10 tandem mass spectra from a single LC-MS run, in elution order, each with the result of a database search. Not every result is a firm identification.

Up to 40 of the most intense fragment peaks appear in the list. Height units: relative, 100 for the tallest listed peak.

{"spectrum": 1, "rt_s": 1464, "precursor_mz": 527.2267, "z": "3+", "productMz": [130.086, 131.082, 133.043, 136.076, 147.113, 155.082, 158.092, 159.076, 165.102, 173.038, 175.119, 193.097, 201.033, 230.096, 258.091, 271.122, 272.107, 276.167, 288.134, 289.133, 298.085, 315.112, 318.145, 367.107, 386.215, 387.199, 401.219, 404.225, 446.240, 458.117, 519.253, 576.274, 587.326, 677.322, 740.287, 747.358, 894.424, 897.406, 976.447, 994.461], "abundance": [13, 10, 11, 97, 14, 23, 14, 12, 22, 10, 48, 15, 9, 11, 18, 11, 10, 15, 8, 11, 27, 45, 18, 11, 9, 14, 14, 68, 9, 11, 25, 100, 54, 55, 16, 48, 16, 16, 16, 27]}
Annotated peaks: none
Best match: unassigned

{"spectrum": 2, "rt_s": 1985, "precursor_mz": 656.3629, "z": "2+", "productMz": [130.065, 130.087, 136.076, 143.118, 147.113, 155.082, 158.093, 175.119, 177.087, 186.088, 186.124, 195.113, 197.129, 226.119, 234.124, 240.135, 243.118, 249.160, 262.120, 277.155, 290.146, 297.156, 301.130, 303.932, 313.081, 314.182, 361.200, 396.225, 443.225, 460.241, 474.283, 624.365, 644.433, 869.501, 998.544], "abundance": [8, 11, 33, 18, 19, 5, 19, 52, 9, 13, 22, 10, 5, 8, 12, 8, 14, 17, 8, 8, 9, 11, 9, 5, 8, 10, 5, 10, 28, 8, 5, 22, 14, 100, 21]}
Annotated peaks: 175.119 -> y1 +R, 361.200 -> y2 +W, 474.283 -> y3 +I, 869.501 -> y7, 998.544 -> y8 +E, 186.088 -> b2 +[Carbamidomethyl]-AG, 314.182 -> b3 +K, 443.225 -> b4 +E, 297.156 -> b3-17, 290.146 -> b6-18^2, 158.093 -> a2, 155.082 -> int PG, 186.124 -> int GK, 396.225 -> int PGLQ
Best match: [Carbamidomethyl]-AGKEPGLQIWR (more likely than not)

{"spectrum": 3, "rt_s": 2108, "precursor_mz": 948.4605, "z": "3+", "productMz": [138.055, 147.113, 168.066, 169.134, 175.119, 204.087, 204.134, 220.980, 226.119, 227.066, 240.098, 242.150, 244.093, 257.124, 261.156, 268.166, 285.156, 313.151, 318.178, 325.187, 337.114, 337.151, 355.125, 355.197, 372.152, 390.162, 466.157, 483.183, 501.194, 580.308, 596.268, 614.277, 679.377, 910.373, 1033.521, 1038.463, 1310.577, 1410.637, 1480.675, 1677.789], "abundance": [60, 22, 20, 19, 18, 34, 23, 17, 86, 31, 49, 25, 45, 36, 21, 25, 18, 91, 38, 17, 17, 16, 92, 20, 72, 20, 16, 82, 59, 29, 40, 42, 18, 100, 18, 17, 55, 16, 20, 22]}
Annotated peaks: 147.113 -> y1 +K, 204.134 -> y2 +G, 318.178 -> y3 +N, 596.268 -> y5 +YD, 910.373 -> y8 +PGC[Carbamidomethyl], 1038.463 -> y9 +K, 1310.577 -> y12 +GQS, 1480.675 -> y14 +AV, 244.093 -> b2 +QD, 372.152 -> b3 +Q, 501.194 -> b4 +Q[Deamidated], 614.277 -> b5 +I, 227.066 -> b2-17, 355.125 -> b3-17, 483.183 -> b4-18, 226.119 -> int QP, 242.150 -> int IQ, 268.166 -> int PVA, 285.156 -> int VGQ, 313.151 -> int PQS, 355.197 -> int SPVA, 580.308 -> int PQSPVA
Best match: QDQQ[Deamidated]IIQPQSPVAVGQSKPGC[Carbamidomethyl]YDNGK (more likely than not); Q[Deamidated]DQQIIQPQSPVAVGQSKPGC[Carbamidomethyl]YDNGK (less likely); QDQ[Deamidated]QIIQPQSPVAVGQSKPGC[Carbamidomethyl]YDNGK (less likely)
Protein's organism: Equus caballus

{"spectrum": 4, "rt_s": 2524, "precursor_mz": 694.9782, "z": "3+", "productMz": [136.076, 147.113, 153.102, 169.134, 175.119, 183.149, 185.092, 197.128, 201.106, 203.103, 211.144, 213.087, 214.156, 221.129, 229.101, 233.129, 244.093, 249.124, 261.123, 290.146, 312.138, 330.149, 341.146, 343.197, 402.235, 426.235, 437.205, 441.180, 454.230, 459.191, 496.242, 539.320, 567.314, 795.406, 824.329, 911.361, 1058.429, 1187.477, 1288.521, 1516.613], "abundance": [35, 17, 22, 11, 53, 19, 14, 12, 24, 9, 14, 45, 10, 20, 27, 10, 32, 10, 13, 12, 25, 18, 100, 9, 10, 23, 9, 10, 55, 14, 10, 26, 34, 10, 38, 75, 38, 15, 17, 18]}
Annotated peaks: 175.119 -> y1 +R, 290.146 -> y2 +D, 824.329 -> y7, 911.361 -> y8 +S, 1058.429 -> y9 +F, 1187.477 -> y10 +E, 1288.521 -> y11 +T, 1516.613 -> y13 +PM, 211.144 -> b2 +LP, 454.230 -> b4 +DQ, 567.314 -> b5 +L, 795.406 -> b7 +PM, 437.205 -> b4-17, 183.149 -> a2, 426.235 -> a4, 539.320 -> a5, 185.092 -> int PD-28, 201.106 -> int PM-28, 213.087 -> int PD, 229.101 -> int PM, 244.093 -> int DQ, 312.138 -> int PMT-18, 330.149 -> int PMT, 341.146 -> int PDQ, 459.191 -> int PMTE
Best match: LPDQLPMTEFSEGD[Dehydrated]NHDR (about even); LPDQLPMTEFSE[Dehydrated]GDNHDR (less likely)

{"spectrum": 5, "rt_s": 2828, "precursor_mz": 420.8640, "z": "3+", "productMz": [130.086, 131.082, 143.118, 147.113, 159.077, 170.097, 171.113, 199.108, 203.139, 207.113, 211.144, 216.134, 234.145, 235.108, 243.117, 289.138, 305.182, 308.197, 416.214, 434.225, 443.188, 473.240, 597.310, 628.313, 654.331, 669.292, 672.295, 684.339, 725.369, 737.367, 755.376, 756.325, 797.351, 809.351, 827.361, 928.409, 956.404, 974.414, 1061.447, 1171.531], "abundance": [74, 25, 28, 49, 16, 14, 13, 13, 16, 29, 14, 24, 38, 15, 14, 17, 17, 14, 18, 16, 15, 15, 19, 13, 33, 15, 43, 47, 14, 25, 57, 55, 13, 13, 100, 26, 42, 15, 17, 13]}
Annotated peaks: 147.113 -> y1 +K, 234.145 -> y2 +S, 305.182 -> y3 +A, 434.225 -> y4 +E, 159.077 -> b2 +AS, 827.361 -> b8, 956.404 -> b9 +E, 130.086 -> y1-17, 216.134 -> y2-18, 416.214 -> y4-18, 1171.531 -> y11-18, 809.351 -> b8-18, 131.082 -> a2, 928.409 -> a9, 207.113 -> int SF-28, 235.108 -> int SF
Best match: ASFLAAIDEASK + a calcium ion in place of two protons (+37.947 Da) (site open) (about even)

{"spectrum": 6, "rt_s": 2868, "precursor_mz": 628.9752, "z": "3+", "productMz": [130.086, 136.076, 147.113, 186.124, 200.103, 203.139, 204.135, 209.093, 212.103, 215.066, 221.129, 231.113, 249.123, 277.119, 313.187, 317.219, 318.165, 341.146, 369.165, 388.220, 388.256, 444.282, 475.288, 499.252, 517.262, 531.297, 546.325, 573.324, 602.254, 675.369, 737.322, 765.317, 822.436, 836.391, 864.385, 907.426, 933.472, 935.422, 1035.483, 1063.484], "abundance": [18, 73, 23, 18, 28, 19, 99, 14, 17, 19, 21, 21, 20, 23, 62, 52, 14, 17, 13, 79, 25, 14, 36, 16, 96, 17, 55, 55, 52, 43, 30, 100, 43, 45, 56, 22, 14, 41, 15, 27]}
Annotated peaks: 147.113 -> y1 +K, 204.135 -> y2 +G, 317.219 -> y3 +L, 388.256 -> y4 +A, 475.288 -> y5 +S, 546.325 -> y6 +A, 675.369 -> y7 +E, 822.436 -> y8 +F, 602.254 -> b5, 765.317 -> b6 +Y, 864.385 -> b7 +V, 935.422 -> b8 +A, 1063.484 -> b9 +Q, 130.086 -> y1-17, 186.124 -> y2-18, 933.472 -> y9-17, 737.322 -> a6, 836.391 -> a7, 907.426 -> a8, 1035.483 -> a9, 200.103 -> int AQ, 249.123 -> int FE-28, 277.119 -> int FE, 136.076 -> Imm-Y
Best match: [Carbamidomethyl]-DSGREYVAQFEASALGK (more likely than not); DSGRE[Carbamidomethyl]YVAQFEASALGK (less likely)

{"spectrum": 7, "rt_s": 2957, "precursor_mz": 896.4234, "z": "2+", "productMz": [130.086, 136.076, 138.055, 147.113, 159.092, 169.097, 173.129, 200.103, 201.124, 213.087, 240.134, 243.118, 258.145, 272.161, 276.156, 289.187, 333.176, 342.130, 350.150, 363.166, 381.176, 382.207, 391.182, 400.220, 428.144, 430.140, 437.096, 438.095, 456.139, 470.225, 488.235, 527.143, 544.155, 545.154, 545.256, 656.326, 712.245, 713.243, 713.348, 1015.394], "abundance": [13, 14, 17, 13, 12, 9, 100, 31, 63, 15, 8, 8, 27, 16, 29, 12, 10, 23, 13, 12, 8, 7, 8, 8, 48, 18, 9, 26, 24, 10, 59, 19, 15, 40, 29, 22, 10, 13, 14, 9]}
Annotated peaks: none
Best match: no confident match

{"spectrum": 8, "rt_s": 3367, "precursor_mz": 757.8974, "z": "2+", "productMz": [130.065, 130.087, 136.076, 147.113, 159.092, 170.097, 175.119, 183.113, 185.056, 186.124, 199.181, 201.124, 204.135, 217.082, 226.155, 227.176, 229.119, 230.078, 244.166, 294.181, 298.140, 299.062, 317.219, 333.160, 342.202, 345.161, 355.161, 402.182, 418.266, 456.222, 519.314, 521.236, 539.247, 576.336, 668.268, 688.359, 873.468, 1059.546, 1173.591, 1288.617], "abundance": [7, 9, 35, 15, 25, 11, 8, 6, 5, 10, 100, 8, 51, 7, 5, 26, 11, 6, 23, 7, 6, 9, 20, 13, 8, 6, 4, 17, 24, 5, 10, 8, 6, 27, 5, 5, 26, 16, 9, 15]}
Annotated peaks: 147.113 -> y1 +K, 204.135 -> y2 +G, 317.219 -> y3 +L, 418.266 -> y4 +T, 519.314 -> y5 +T, 576.336 -> y6 +G, 873.468 -> y9 +D[Dehydrated]SL, 1059.546 -> y10 +W, 1173.591 -> y11 +N, 1288.617 -> y12 +D, 227.176 -> b2 +LL, 342.202 -> b3 +D, 130.087 -> y1-17, 186.124 -> y2-18, 199.181 -> a2, 183.113 -> int SL-18, 185.056 -> int D[Dehydrated]S, 201.124 -> int SL, 229.119 -> int LD, 230.078 -> int DN, 298.140 -> int D[Dehydrated]SL, 355.161 -> int D[Dehydrated]SLG, 159.092 -> Imm-W
Best match: LLDNWD[Dehydrated]SLGTTLGK (about even); LLDNWDS[Dehydrated]LGTTLGK (less likely)
Protein's organism: Equus caballus

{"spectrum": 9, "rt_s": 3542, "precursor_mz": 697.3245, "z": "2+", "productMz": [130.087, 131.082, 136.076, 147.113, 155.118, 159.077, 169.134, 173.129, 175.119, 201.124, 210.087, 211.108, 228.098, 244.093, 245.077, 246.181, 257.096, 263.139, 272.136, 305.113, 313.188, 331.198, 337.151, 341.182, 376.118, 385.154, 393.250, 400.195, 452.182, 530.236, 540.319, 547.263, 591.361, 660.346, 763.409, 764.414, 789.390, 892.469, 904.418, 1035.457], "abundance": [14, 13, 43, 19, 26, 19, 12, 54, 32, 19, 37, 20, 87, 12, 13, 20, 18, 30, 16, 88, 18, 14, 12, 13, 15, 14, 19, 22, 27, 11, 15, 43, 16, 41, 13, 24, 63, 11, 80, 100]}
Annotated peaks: 175.119 -> y1 +R, 272.136 -> y2 +D[Dehydrated], 400.195 -> y3 +Q, 547.263 -> y4 +F, 660.346 -> y5 +L, 789.390 -> y6 +E, 904.418 -> y7 +D, 1035.457 -> y8 +M, 159.077 -> b2 +AS, 530.236 -> y4-17, 228.098 -> b3-18, 341.182 -> b4-18, 131.082 -> a2, 173.129 -> int SI-28, 201.124 -> int SI, 245.077 -> int DE, 376.118 -> int MDE
Best match: ASSIMDELFQD[Dehydrated]R (highly likely)
Modifications: dehydration on D11 | Share of listed intensity explained: 55% | Protein's organism: Equus caballus

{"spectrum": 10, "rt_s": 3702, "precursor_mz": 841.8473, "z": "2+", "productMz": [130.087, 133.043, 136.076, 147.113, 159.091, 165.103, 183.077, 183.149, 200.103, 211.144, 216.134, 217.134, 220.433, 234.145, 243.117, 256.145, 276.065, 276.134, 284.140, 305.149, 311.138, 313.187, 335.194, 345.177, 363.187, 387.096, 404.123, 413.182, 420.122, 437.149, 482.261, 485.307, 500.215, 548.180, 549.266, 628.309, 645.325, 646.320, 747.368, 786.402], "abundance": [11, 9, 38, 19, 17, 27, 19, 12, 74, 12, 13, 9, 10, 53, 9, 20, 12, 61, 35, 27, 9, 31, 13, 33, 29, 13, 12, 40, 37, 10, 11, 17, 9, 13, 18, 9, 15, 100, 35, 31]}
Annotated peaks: 147.113 -> y1 +K, 234.145 -> y2 +S, 363.187 -> y3 +E, 549.266 -> y4 +W, 646.320 -> y5 +P, 747.368 -> y6 +T, 420.122 -> b3 +C[Pyro-carbamidomethyl]EF, 548.180 -> b4 +Q, 130.087 -> y1-17, 216.134 -> y2-18, 345.177 -> y3-18, 628.309 -> y5-18, 404.123 -> int QC[Carbamidomethyl]D, 413.182 -> int PWE, 500.215 -> int PWES, 133.043 -> Imm-C(cam), 159.091 -> Imm-W
Best match: C[Pyro-carbamidomethyl]EFQC[Carbamidomethyl]DITPWESK (more likely than not)

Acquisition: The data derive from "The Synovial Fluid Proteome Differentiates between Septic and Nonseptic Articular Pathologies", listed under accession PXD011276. This sample is of Equus caballus origin. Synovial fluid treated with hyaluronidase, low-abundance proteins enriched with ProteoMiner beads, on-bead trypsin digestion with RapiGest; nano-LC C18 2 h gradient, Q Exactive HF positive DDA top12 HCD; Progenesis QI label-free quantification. Sample conditions: material: synovial fluid; health: healthy; collection: post mortem, abattoir; extract: ProteoMiner low-abundance protein enrichment, on-bead tryptic digest. Protease for the digest: trypsin.